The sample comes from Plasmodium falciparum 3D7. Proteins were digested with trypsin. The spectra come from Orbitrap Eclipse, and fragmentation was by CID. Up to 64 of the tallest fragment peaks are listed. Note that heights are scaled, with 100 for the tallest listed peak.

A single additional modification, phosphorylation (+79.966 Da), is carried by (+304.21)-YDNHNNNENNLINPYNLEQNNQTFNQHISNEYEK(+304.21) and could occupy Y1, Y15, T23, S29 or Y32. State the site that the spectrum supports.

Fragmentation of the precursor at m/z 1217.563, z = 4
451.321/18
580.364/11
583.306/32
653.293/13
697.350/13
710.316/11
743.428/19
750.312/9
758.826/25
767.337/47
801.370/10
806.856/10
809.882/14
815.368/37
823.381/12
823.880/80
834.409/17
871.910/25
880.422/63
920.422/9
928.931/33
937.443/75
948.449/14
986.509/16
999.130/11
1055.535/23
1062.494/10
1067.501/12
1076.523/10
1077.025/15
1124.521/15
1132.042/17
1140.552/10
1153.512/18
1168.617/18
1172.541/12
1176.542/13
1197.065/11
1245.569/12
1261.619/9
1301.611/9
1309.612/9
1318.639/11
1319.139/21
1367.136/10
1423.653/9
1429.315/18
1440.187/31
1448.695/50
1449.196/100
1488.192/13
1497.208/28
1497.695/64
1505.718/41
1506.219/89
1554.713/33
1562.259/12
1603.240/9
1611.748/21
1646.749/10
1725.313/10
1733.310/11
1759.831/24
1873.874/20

A fit to y3 at 743.428 and y5 at 986.509 is obtained with S29 and not with Y32. Judged by y10^2 at 823.381, y6 at 1153.512 and b24^2 at 1611.748, the fit is to S29 and not to T23. The evidence from b16^2 at 1124.521, y6 at 1153.512 and b24^2 at 1611.748 fits S29 and not Y15. With the modification at S29, the peptide reads (+304.21)-YDNHNNNENNLINPYNLEQNNQTFNQHIS(+79.97)NEYEK(+304.21).

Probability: 0.99
Assignments: y1 at 451.321, y2 at 580.364, b2 at 583.306, b8^2 at 653.293, b3 at 697.350, b9^2 at 710.316, y3 at 743.428, b10-17^2 at 758.826, b10^2 at 767.337, b11-17^2 at 815.368, y10^2 at 823.381, b11^2 at 823.880, b4 at 834.409, b12-17^2 at 871.910, b12^2 at 880.422, b13-17^2 at 928.931, b13^2 at 937.443, b5 at 948.449, y5 at 986.509, y6-98 at 1055.535, b6 at 1062.494, b15^2 at 1067.501, y15-98^2 at 1076.523, y15-98^2 13C at 1077.025, b16^2 at 1124.521, y16-98^2 at 1140.552, y6 at 1153.512, y7-98 at 1168.617, b17-17^2 at 1172.541, b7 at 1176.542, y18-98^2 at 1261.619, y18-18^2 at 1301.611, b19^2 at 1309.612, y19-98^2 at 1318.639, y19-98^2 13C at 1319.139, b21^2 at 1423.653, y21-98^2 at 1448.695, y21-98^2 13C at 1449.196, y21^2 at 1497.695, y22-98^2 at 1505.718, y22-98^2 13C at 1506.219, y22^2 at 1554.713, y23-98^2 at 1562.259, b24-17^2 at 1603.240, b24^2 at 1611.748, b11 at 1646.749, b12 at 1759.831, b13 at 1873.874